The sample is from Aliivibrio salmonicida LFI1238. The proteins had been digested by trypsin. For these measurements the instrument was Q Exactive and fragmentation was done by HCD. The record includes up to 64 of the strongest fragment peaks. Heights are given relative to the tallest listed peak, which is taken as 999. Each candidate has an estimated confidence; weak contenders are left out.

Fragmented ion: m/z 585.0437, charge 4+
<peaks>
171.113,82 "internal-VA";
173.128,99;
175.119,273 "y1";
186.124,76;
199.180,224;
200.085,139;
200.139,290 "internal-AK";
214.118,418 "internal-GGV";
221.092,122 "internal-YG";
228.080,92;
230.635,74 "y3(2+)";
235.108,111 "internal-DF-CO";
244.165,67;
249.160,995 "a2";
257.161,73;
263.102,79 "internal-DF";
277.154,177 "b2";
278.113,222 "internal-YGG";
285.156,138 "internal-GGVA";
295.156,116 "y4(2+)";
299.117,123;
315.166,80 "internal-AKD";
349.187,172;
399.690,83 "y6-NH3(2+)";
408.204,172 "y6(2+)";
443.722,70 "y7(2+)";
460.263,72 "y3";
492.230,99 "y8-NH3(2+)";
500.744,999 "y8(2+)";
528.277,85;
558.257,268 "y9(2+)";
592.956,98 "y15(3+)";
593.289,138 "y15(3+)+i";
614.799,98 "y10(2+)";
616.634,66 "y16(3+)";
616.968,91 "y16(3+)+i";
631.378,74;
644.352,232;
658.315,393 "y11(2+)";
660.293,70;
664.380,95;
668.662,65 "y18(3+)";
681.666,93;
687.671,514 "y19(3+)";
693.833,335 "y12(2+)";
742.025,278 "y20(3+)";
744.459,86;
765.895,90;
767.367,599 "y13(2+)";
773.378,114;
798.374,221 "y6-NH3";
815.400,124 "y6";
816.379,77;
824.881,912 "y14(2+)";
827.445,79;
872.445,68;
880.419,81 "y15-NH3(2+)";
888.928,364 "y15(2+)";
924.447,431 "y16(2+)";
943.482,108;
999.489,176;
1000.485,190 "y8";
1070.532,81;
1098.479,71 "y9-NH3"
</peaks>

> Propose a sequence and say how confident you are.
IYGGVAKDFASIDNAPEERER
Confidence in the match: 0.99

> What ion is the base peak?
The peak at m/z 500.744 is y8(2+): the last 8 residues (NAPEERER), charge 2+.

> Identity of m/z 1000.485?
mz=1000.485; ion=y8; description=the last 8 residues (NAPEERER), charge 1+

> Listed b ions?
b2.